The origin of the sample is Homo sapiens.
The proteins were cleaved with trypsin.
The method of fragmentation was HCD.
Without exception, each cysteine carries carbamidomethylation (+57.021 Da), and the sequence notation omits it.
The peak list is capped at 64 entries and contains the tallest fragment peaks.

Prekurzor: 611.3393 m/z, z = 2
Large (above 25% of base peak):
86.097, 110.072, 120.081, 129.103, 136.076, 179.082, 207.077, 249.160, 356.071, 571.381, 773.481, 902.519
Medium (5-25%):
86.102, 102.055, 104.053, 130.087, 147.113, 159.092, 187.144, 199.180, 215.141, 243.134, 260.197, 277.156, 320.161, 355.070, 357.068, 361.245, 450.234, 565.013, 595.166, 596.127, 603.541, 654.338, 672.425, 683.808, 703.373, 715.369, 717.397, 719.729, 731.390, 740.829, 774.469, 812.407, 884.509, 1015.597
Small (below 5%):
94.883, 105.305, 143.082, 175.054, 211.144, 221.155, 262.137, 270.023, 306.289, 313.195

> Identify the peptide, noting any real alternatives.
[Carbamyl]-YIETTPLTIK
Chance of being right: 0.99

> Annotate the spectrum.
immonium L/I at 86.097, y8+ at 902.519, b1+ at 207.077, a1+ at 179.082, immonium Y at 136.076, y7+ at 773.481, y1-H2O+ at 129.103, y5+ at 571.381, y8-H2O+ at 884.509, y1+ at 147.113, b2+ at 320.161, y6+ at 672.425, internal-LT at 215.141, y3+ at 361.245, y9+ at 1015.597, internal-LT-CO at 187.144, immonium E at 102.055, y2+ at 260.197, internal-IE at 243.134, y1-NH3+ at 130.087, internal-PL at 211.144

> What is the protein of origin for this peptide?
Zinc finger protein 638 (ZNF638, Q14966), residues 731 to 740.

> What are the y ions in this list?
y1, y2, y3, y5, y6, y7, y8 and y9.

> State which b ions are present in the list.
b1 and b2.